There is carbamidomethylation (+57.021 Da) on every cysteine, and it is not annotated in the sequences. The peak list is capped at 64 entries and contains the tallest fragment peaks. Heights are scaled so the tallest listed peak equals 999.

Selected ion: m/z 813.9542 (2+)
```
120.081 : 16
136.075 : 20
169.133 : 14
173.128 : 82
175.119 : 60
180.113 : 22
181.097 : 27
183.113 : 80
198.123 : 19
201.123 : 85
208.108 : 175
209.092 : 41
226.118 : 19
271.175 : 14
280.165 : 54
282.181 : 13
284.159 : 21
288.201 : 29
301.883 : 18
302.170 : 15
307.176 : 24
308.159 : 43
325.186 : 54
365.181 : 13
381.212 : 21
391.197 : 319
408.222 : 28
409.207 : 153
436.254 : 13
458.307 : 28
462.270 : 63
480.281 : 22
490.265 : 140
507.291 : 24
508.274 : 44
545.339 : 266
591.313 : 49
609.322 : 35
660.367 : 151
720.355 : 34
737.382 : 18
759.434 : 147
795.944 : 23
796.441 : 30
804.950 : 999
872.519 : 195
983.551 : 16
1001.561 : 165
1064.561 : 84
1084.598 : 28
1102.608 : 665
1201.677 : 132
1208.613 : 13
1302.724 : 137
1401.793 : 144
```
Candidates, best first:
* QPVTVTELVDSGILR	0.99
PTMs: none | Chemical formula: C71H123N19O24 | Calculated monoisotopic mass: 1625.8988 Da | Source protein: Desmoplakin (DSP, P15924) | Species: Homo sapiens | Order taken from the database: Q1-P2, G12-I13
Marked peaks: 173.128 (internal VT-28), 175.119 (y1), 183.113 (internal VT-18), 198.123 (a2), 201.123 (internal VT), 208.108 (b2-18), 209.092 (b2-17), 226.118 (b2), 271.175 (y2-17), 284.159 (internal TVT-18), 288.201 (y2), 302.170 (internal TVT), 307.176 (b3-18), 308.159 (b3-17), 325.186 (b3), 408.222 (b4-18), 409.207 (b4-17), 458.307 (y4), 507.291 (b5-18), 508.274 (b5-17), 545.339 (y5), 609.322 (b6-17), 660.367 (y6), 737.382 (b7-18), 759.434 (y7), 804.950 (p-18^2+), 872.519 (y8), 983.551 (y9-18), 1001.561 (y9), 1064.561 (b10-18), 1084.598 (y10-18), 1102.608 (y10), 1201.677 (y11), 1208.613 (b12-18), 1302.724 (y12), 1401.793 (y13)

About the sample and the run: Source species: Homo sapiens. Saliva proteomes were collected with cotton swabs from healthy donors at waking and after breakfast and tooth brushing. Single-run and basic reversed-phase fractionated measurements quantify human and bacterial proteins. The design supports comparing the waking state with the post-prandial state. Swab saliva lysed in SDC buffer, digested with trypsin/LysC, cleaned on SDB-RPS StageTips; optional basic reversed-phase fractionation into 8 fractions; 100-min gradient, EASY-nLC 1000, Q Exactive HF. The proteins were cleaved with trypsin. Frag. method: HCD.